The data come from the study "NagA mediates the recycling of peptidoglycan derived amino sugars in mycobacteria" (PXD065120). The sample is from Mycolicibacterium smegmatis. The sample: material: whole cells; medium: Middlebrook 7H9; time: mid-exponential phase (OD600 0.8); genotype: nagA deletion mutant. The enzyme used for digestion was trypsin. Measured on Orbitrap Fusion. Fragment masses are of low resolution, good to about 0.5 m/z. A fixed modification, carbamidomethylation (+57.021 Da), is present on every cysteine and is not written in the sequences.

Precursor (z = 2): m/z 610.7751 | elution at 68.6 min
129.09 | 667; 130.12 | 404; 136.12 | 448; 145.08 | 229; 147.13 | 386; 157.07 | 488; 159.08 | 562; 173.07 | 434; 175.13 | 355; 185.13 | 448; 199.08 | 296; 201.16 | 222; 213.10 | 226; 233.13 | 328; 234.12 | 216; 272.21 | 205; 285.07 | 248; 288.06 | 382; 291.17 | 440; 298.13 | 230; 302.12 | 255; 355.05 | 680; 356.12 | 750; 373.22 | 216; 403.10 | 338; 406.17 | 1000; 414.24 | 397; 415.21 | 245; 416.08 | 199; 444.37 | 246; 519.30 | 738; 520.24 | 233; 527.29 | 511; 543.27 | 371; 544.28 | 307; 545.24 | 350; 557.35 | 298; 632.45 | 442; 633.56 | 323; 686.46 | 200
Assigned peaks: 147.13 -> y1; 234.12 -> y2; 291.17 -> y3; 406.17 -> y4; 519.30 -> y5; 173.07 -> b2; 288.06 -> b3; 129.09 -> y1-H2O; 145.08 -> a2; 159.08 -> imm. W; 520.24 -> y5 iso1
Rank 1: DGDEWVLDGSK [0.99]
PTMs: none | Calculated monoisotopic mass: 1219.5357 Da | Matched intensity: 35% | Bonds covered: 7 of 10 | From protein: Acyl-CoA dehydrogenase domain protein (MSMEG_2190, A0QUF6) | Location: 144-154 | Order not fixed by the main ion series: D1-G2, E4-V6